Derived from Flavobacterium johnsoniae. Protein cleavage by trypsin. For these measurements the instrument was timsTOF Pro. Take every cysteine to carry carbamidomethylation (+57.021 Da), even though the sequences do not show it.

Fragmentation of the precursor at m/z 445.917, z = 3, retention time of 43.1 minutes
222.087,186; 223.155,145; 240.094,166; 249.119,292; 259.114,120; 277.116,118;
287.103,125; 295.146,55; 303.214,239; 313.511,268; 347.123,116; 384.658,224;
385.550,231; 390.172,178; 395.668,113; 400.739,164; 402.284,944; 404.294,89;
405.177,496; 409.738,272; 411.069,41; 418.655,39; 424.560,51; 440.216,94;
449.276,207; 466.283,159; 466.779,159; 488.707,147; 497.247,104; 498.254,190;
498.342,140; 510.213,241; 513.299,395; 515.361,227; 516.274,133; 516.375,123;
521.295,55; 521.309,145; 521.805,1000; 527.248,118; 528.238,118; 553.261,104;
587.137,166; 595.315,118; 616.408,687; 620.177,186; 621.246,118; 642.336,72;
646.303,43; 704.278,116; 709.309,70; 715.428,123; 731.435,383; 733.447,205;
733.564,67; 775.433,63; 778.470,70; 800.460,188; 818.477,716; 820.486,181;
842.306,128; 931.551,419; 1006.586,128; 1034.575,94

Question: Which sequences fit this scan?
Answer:
  FEQLSDTLVKR, 0.99

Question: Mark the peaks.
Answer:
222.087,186 [?]; 223.155,145 [?]; 240.094,166 [?]; 249.119,292 [a2]; 259.114,120 [?]; 277.116,118 [b2];
287.103,125 [?]; 295.146,55 [?]; 303.214,239 [y2]; 313.511,268 [?]; 347.123,116 [?]; 384.658,224 [?];
385.550,231 [?]; 390.172,178 [?]; 395.668,113 [?]; 400.739,164 [y7-H2O(2+)]; 402.284,944 [y3]; 404.294,89 [?];
405.177,496 [b3]; 409.738,272 [y7(2+)]; 411.069,41 [?]; 418.655,39 [?]; 424.560,51 [?]; 440.216,94 [?];
449.276,207 [?]; 466.283,159 [y8(2+)]; 466.779,159 [?]; 488.707,147 [?]; 497.247,104 [?]; 498.254,190 [?];
498.342,140 [y4-NH3]; 510.213,241 [?]; 513.299,395 [?]; 515.361,227 [y4]; 516.274,133 [?]; 516.375,123 [?];
521.295,55 [?]; 521.309,145 [y9-H2O(2+)]; 521.805,1000 [y9-NH3(2+)]; 527.248,118 [?]; 528.238,118 [?]; 553.261,104 [?];
587.137,166 [?]; 595.315,118 [?]; 616.408,687 [y5]; 620.177,186 [?]; 621.246,118 [?]; 642.336,72 [?];
646.303,43 [?]; 704.278,116 [?]; 709.309,70 [?]; 715.428,123 [?]; 731.435,383 [y6]; 733.447,205 [?];
733.564,67 [?]; 775.433,63 [?]; 778.470,70 [?]; 800.460,188 [y7-H2O]; 818.477,716 [y7]; 820.486,181 [?];
842.306,128 [?]; 931.551,419 [y8]; 1006.586,128 [?]; 1034.575,94 [?]

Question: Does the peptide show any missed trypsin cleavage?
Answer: 1 in total, after K10.

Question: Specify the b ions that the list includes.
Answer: b2 and b3.